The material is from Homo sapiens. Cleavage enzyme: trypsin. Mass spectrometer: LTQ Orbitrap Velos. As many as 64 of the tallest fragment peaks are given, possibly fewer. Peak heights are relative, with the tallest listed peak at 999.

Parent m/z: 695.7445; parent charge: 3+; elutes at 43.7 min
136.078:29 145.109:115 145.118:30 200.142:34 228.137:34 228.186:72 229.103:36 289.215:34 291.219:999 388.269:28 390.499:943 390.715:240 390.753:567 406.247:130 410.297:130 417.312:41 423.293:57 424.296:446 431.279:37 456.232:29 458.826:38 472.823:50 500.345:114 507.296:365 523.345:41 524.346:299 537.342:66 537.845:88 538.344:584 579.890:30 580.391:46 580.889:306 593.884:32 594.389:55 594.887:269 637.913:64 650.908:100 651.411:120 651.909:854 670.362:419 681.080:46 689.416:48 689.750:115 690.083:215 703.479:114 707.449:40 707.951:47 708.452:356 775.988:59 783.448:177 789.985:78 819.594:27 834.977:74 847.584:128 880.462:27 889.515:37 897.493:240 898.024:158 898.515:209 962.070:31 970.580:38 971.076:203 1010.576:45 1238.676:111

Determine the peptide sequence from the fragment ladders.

Precursor m/z 695.7445 at 3+ works out to 2084.212 Da neutral mass.

Reading the y ions from the C-terminus, with water plus a proton (19.018) as the start:
y1 291.219: +272.201 = K(+144.10)
y2 406.247: +115.028 = D
y3 507.296: +101.049 = T
y4 670.362: +163.066 = Y
y5 783.448: +113.086 = L/I
y6 897.493: +114.045 = N
y7 1010.576: +113.083 = L/I
y9 1238.676: +228.100 = a mass that would fit D + L/I, or E + V, or M + P, or N + N
End of the y ladder to MH+: 846.54 = a gap that this step does not resolve

Take a proton (1.007) as the start and read the b series from the N-terminus:
b1 417.312: +416.305 = K(+144.10) with the terminal +144.10
b 847.584: +430.272 = a gap that this step does not resolve

Reading, N- to C-terminus: (+144.10)-K(+144.10)[gap 430.272][gap 228.100]LNLYTDK(+144.10) (unresolved stretches are given as masses). L stands for leucine or isoleucine, which have the same mass.

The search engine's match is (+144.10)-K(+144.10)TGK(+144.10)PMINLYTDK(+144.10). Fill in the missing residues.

TGK(+144.10) weighs 430.266, for the gap of 430.272.
PM weighs 228.093, for the gap of 228.100.
Its calculated mass is 2084.215 Da, and the precursor gives 2084.212.

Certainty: 99%
Assigned peaks: {"136.078": "Imm-Y", "145.109": "tag ion", "200.142": "internal IN-CO", "228.137": "internal IN", "229.103": "internal PM", "291.219": "y1", "406.247": "y2", "417.312": "b1", "424.296": "b4++", "431.279": "internal TGK(+144.10)", "456.232": "internal PMIN", "472.823": "b5++", "507.296": "y3", "538.344": "b6++", "594.887": "b7++", "651.909": "b8++", "670.362": "y4", "689.750": "precursor-H2O+++", "690.083": "precursor-NH3+++", "708.452": "b9++", "783.448": "y5", "789.985": "b10++", "819.594": "a4", "834.977": "y12++", "847.584": "b4", "880.462": "y6-NH3", "889.515": "b12-NH3++", "897.493": "y6", "898.024": "b12++", "898.515": "b12++ isotope", "1010.576": "y7", "1238.676": "y9"}